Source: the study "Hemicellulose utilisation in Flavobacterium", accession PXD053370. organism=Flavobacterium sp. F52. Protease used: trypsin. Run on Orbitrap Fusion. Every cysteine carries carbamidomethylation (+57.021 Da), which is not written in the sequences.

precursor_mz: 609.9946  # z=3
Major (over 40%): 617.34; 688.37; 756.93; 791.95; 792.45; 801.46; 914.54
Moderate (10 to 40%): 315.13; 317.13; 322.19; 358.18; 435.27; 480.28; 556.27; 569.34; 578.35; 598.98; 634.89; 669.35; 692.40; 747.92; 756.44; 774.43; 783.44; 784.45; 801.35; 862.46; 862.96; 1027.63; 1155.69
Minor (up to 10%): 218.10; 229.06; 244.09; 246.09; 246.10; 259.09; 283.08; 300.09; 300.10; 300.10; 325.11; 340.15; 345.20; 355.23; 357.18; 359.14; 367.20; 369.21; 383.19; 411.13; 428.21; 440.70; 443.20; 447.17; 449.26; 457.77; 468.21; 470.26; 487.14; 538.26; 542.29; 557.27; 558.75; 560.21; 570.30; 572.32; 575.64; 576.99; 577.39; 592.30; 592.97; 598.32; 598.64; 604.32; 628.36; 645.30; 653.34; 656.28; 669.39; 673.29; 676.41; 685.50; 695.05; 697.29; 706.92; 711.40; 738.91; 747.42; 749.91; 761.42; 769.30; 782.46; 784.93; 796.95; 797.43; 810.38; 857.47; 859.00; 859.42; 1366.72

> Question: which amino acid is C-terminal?
Residue: lysine (K).

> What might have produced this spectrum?
NMAQDIQLLIAHLGYK (confident)

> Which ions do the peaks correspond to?
218.10 a2
229.06 b2-NH3
244.09 internal QD
246.09 b2
300.10 b3-NH3
315.13 internal AQD
317.13 b3
355.23 internal IQL
367.20 y3
428.21 internal AQDI
435.27 internal LIAH
449.26 y8-NH3(2+)
457.77 y8(2+)
470.26 internal DIQL
480.28 y4
560.21 b5
578.35 y10(2+)
604.32 parent-NH3(3+)
617.34 y5
634.89 y11(2+)
645.30 a6
673.29 b6
688.37 y6
692.40 y12(2+)
747.42 y13-H2O(2+)
747.92 y13-NH3(2+)
756.44 y13(2+)
756.93 y13(2+) 13C
783.44 y14-NH3(2+)
791.95 y14(2+)
792.45 y14(2+) 13C
801.35 b7
801.46 y7
857.47 y15(2+)
914.54 y8
1027.63 y9
1155.69 y10

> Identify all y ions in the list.
y3, y4, y5, y6, y7, y8, y9, y10, y11, y12, y13, y14 and y15.

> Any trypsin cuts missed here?
No, none.

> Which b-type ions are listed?
b2, b3, b5, b6 and b7.

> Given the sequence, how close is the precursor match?
The calculated m/z is 609.9977, so the error is -5.1 ppm.